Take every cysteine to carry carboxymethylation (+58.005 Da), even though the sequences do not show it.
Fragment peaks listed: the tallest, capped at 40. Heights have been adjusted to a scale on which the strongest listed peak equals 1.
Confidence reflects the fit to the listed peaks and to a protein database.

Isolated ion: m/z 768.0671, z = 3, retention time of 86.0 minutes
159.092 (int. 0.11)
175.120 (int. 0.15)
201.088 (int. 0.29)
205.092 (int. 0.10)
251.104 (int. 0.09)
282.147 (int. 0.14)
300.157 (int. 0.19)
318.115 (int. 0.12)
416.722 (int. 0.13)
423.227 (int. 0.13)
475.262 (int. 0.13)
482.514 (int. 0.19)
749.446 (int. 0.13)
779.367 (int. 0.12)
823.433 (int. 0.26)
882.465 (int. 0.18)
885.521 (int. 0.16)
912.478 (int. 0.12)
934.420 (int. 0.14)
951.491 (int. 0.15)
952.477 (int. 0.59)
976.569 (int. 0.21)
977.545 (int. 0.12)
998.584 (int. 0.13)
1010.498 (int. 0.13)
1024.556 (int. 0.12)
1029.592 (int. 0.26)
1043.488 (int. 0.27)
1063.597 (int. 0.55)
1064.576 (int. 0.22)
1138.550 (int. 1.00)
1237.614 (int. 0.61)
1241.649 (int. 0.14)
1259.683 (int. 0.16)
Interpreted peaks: 175.12: y1 +R, 976.57: y9, 1063.60: y10 +S, 882.47: b8, 1043.49: b9 +C
Peptide call: ARPEELSVCPVSGGLSNLLFR (fairly confident, 90%)
Mods: only the fixed ones
Formula: C100H164N28O32S
Matched intensity: 18%
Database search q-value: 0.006
Precursor neutral mass: 2301.179 Da

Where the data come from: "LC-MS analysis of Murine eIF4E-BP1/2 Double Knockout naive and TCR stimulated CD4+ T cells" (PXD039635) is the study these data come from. Sample source (organism): Mus musculus. Sample details: material: CD4+ T cells. Digestion enzyme: trypsin. The measurements were made on Orbitrap Fusion.